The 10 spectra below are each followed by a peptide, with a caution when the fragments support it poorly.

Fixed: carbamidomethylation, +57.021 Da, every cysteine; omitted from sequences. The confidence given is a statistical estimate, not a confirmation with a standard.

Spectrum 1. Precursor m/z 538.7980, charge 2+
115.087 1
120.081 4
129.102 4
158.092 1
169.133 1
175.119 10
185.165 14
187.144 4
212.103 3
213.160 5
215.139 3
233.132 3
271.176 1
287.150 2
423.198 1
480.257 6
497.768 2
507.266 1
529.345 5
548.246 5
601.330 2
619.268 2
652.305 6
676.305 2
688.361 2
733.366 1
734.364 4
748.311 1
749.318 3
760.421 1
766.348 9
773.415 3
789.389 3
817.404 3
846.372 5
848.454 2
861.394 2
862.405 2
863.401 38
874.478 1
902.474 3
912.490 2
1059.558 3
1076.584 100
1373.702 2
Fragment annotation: 175.119 is y(1) +R, 529.345 is y(4) +QII, 773.415 is y(6) +ED, 548.246 is b(4), 676.305 is b(5) +Q, 789.389 is b(6) +I, 902.474 is b(7) +I, 158.092 is y(1)-17, 271.176 is y(2)-17, 912.490 is y(7)-17, 287.150 is b(2)-17, 874.478 is a(7), 1076.584 is precursor, 120.081 is imm. F
Plausible peptides:
1. FREDQIIR [probable]
Formula: C47H77N15O14
Monoisotopic mass: 1075.5774 Da
Error: +3.7 ppm

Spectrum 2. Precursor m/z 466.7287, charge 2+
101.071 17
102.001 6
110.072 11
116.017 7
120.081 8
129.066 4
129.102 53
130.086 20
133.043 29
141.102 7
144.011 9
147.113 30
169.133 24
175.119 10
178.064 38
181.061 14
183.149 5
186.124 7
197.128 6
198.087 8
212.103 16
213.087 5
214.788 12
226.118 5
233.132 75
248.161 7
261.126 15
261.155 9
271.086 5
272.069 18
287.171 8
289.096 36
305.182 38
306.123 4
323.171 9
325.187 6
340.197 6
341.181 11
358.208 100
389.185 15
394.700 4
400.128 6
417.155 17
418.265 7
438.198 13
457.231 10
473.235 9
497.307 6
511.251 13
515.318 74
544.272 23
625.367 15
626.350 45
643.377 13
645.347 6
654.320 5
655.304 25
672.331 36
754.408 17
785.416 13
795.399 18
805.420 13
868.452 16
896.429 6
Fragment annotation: 147.113 is y(1) +K, 261.155 is y(2) +N, 358.208 is y(3) +P, 473.235 is y(4) +D, 544.272 is y(5) +A, 672.331 is y(6) +Q, 785.416 is y(7) +L, 261.126 is b(2) +M[+15.9949]L, 389.185 is b(3) +Q, 129.102 is y(1)-18, 130.086 is y(1)-17, 340.197 is y(3)-18, 341.181 is y(3)-17, 654.320 is y(6)-18, 655.304 is y(6)-17, 197.128 is b(2)-64, 325.187 is b(3)-64, 511.251 is b(5)-64, 233.132 is a(2), 101.071 is imm. Q
Plausible peptides:
1. M[+15.9949]LQADPNK [confident]
Formula: C38H65N11O14S
Monoisotopic mass: 931.4433 Da
Error: -0.5 ppm

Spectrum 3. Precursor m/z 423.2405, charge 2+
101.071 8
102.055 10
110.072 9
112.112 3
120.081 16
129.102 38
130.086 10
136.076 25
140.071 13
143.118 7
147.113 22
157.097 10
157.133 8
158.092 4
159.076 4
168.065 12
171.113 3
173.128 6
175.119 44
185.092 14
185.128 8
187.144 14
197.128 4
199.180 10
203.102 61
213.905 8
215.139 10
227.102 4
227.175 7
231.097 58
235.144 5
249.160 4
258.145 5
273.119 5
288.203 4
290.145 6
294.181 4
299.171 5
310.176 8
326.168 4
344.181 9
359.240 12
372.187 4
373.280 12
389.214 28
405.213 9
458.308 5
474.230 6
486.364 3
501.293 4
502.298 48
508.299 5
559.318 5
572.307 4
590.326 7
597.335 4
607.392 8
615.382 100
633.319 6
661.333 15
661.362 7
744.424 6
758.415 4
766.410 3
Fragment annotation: 175.119 is y(1) +R, 290.145 is y(2) +D, 389.214 is y(3) +V, 502.298 is y(4) +L, 615.382 is y(5) +L, 744.424 is y(6) +E, 231.097 is b(2) +TE, 344.181 is b(3) +L, 158.092 is y(1)-17, 273.119 is y(2)-17, 372.187 is y(3)-17, 326.168 is b(3)-18, 203.102 is a(2), 199.180 is int(LL-28), 227.175 is int(LL), 102.055 is imm. E
Plausible peptides:
1. TELLVDR [confident]
Formula: C36H64N10O13
Monoisotopic mass: 844.4654 Da
Error: +1.2 ppm

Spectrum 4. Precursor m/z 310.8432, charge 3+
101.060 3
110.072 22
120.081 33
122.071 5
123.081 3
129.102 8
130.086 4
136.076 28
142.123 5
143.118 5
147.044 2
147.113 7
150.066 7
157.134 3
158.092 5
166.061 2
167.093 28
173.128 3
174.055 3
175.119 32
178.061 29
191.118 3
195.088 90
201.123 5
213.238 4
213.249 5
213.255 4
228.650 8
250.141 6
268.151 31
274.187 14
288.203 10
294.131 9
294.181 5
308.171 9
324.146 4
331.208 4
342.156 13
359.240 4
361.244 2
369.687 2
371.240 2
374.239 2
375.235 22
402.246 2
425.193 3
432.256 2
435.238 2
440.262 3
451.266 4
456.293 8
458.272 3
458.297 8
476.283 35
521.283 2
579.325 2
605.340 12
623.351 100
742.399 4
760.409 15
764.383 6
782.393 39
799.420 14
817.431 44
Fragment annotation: 175.119 is y(1) +R, 274.187 is y(2) +V, 375.235 is y(3) +T, 476.283 is y(4) +T, 623.351 is y(5) +F, 760.409 is y(6) +H, 817.431 is y(7) +G, 308.171 is b(3) +LGH, 158.092 is y(1)-17, 458.272 is y(4)-18, 605.340 is y(5)-18, 742.399 is y(6)-18, 799.420 is y(7)-18, 143.118 is a(2), 167.093 is int(GH-28), 173.128 is int(TV-28), 195.088 is int(GH), 201.123 is int(TV), 342.156 is int(GHF), 110.072 is imm. H, 120.081 is imm. F
Plausible peptides:
1. LGHFTTVR [confident]
Formula: C42H67N13O11
Monoisotopic mass: 929.5083 Da
Error: -0.6 ppm

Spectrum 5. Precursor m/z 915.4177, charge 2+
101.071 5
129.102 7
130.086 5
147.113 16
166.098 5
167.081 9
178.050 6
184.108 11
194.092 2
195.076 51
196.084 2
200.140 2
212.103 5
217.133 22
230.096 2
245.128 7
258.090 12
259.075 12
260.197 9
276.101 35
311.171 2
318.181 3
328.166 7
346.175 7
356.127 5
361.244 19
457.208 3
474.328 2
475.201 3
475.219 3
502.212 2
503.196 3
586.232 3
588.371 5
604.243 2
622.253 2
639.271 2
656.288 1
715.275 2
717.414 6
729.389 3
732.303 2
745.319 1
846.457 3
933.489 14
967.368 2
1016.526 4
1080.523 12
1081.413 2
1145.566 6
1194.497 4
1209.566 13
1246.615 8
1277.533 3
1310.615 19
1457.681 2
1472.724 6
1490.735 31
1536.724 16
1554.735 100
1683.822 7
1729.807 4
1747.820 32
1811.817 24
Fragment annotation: 147.113 is y(1) +K, 260.197 is y(2) +I, 361.244 is y(3) +T, 474.328 is y(4) +I, 588.371 is y(5) +N, 717.414 is y(6) +E, 846.457 is y(7) +E, 933.489 is y(8) +S, 1080.523 is y(9) +M[+15.9949], 1209.566 is y(10) +E, 1310.615 is y(11) +T, 1457.681 is y(12) +F, 1554.735 is y(13) +P, 276.101 is b(2) +QM[+15.9949], 129.102 is y(1)-18, 130.086 is y(1)-17, 1016.526 is y(9)-64, 1145.566 is y(10)-64, 1246.615 is y(11)-64, 1490.735 is y(13)-64, 1536.724 is y(13)-18, 212.103 is b(2)-64, 258.090 is b(2)-18, 259.075 is b(2)-17, 356.127 is b(3)-17, 502.212 is b(4)-18, 503.196 is b(4)-17, 604.243 is b(5)-17, 732.303 is b(6)-18, 101.071 is a(1), 217.133 is int(PF-28), 245.128 is int(PF), 328.166 is int(PFT-18), 346.175 is int(PFT), 475.219 is int(PFTE), 622.253 is int(PFTEM[+15.9949])
Plausible peptides:
1. QM[+15.9949]PFTEM[+15.9949]SEENITIK [confident]
Formula: C77H124N18O29S2
Monoisotopic mass: 1828.8223 Da
Error: -0.8 ppm

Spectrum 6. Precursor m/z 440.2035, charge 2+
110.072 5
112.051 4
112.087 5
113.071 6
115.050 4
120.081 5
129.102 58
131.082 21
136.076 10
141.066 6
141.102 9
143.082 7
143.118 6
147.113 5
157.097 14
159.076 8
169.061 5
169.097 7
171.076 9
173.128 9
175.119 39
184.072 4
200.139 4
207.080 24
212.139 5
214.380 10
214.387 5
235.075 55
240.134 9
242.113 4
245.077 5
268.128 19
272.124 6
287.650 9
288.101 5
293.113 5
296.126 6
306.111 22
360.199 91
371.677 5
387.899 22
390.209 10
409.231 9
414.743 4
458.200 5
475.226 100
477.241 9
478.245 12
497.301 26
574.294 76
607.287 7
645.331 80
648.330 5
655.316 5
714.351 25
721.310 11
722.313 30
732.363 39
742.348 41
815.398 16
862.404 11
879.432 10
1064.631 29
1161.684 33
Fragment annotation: 175.119 is y(1) +R, 360.199 is y(3) +GQ, 475.226 is y(4) +D, 574.294 is y(5) +V, 287.650 is y(5)(2+), 645.331 is y(6) +A, 732.363 is y(7) +S, 235.075 is b(2) +M[+15.9949]S, 306.111 is b(3) +A, 458.200 is y(4)-17, 714.351 is y(7)-18, 171.076 is b(2)-64, 242.113 is b(3)-64, 288.101 is b(3)-18, 207.080 is a(2), 131.082 is int(SA-28), 141.066 is int(SA-18), 159.076 is int(SA), 272.124 is int(VDG), 112.087 is imm. R-17
Plausible peptides:
1. M[+15.9949]SAVDGQR [confident]
Formula: C33H58N12O14S
Monoisotopic mass: 878.3916 Da
Error: +0.9 ppm

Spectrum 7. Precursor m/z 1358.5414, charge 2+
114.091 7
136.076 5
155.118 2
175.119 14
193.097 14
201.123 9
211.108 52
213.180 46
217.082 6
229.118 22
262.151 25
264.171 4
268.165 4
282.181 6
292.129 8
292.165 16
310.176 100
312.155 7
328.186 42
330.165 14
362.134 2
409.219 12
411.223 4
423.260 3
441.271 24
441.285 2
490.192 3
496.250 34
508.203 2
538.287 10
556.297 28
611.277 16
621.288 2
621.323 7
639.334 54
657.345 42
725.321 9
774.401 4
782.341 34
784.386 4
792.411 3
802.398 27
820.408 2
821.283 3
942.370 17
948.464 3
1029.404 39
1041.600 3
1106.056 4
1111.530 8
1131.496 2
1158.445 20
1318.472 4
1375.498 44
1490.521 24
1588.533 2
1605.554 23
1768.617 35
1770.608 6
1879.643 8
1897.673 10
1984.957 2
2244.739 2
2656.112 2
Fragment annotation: 175.119 is y(1) +R, 262.151 is y(2) +S, 948.464 is y(9), 1768.617 is b(15)
Plausible peptides:
1. M[+15.9949]HTDLDTDMDMDTETTALCPSGSR [possible]
2. MHTDLDTDMDM[+15.9949]DTETTALCPSGSR [unlikely]

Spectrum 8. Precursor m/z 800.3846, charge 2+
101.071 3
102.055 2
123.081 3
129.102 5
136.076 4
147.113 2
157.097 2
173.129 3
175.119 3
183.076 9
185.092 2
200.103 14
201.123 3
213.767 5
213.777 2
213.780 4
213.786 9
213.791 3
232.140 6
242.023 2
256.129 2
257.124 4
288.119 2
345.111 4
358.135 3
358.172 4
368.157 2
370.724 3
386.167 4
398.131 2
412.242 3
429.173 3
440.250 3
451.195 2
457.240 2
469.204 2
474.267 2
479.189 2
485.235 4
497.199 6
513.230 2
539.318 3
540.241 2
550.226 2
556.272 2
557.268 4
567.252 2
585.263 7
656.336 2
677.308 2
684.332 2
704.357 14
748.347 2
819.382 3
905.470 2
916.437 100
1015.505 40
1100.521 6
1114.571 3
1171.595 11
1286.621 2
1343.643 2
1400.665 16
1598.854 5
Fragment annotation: 175.119 is y(1) +R, 232.140 is y(2) +G, 474.267 is y(4) +LE, 704.357 is y(6) +TE, 819.382 is y(7) +D, 916.437 is y(8) +P, 1015.505 is y(9) +V, 1114.571 is y(10) +V, 1171.595 is y(11) +G, 1286.621 is y(12) +D, 1343.643 is y(13) +G, 1400.665 is y(14) +G, 200.103 is b(2) +AQ, 257.124 is b(3) +G, 429.173 is b(5) +GD, 585.263 is b(7) +GV, 684.332 is b(8) +V, 457.240 is y(4)-17, 183.076 is b(2)-17, 567.252 is b(7)-18, 557.268 is a(7), 656.336 is a(8), 129.102 is int(GV-28), 157.097 is int(GV), 358.135 is int(QGGD), 101.071 is imm. Q, 102.055 is imm. E
Plausible peptides:
1. AQGGDGVVPDTELEGR [confident]
Formula: C65H106N20O27
Monoisotopic mass: 1598.7536 Da
Error: +0.6 ppm

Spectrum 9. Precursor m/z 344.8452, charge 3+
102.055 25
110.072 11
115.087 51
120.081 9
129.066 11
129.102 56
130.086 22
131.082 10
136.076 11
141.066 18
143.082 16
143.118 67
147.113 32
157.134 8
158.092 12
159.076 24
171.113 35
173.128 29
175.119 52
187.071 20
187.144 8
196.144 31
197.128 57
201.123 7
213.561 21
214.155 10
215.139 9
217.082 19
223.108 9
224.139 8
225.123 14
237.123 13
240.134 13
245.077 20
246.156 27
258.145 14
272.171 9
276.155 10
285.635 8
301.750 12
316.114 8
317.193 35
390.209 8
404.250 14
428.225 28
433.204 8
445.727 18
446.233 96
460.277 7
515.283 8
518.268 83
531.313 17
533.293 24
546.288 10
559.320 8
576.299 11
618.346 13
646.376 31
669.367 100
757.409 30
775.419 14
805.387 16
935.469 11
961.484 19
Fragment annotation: 147.113 is y(1) +K, 276.155 is y(2) +E, 404.250 is y(3) +K, 533.293 is y(4) +E, 646.376 is y(5) +I, 775.419 is y(6) +E, 445.727 is y(7)(2+) +D, 961.484 is y(8) +A, 143.082 is b(2) +AA, 129.102 is y(1)-18, 130.086 is y(1)-17, 258.145 is y(2)-18, 515.283 is y(4)-18, 757.409 is y(6)-18, 115.087 is a(2), 316.114 is int(ADE), 102.055 is imm. E
Plausible peptides:
1. AADEIEKEK [confident]
Formula: C43H73N11O18
Monoisotopic mass: 1031.5135 Da
Error: +0.3 ppm

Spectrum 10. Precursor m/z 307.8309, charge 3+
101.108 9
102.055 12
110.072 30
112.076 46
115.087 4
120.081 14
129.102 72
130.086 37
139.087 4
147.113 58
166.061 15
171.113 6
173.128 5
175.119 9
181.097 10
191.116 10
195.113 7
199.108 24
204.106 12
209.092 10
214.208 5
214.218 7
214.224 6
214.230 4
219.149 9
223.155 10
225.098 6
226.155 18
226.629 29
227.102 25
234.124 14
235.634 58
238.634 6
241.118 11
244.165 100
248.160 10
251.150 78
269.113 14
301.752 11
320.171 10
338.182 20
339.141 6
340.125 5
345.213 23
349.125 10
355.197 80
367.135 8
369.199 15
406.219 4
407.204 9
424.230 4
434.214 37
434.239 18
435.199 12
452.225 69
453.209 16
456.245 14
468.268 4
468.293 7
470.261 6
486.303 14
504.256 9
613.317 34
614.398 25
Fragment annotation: 147.113 is y(1) +K, 244.165 is y(2) +P, 470.261 is y(4) +PE, 235.634 is y(4)(2+), 251.150 is b(2) +LH, 338.182 is b(3) +S, 452.225 is b(4) +N, 129.102 is y(1)-18, 130.086 is y(1)-17, 226.155 is y(2)-18, 355.197 is y(3)-18, 226.629 is y(4)-18(2+), 320.171 is b(3)-18, 434.214 is b(4)-18, 435.199 is b(4)-17, 223.155 is a(2), 424.230 is a(4), 199.108 is int(PE-28), 209.092 is int(PE-18), 225.098 is int(HS), 227.102 is int(PE), 339.141 is int(HSN), 101.108 is imm. K, 102.055 is imm. E, 110.072 is imm. H
Plausible peptides:
1. LHSNPEPK [confident]
Formula: C40H64N12O13
Monoisotopic mass: 920.4716 Da
Error: -0.8 ppm

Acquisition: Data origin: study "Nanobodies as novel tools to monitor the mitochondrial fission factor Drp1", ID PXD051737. The sample under study is from Homo sapiens. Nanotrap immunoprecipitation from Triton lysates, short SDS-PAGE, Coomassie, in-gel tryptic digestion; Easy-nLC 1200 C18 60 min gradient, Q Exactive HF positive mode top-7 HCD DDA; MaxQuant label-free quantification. The peptides result from digestion with trypsin. Recorded on Q Exactive HF. Fragment peaks have been charge-reduced to 1+ wherever their charge could be determined.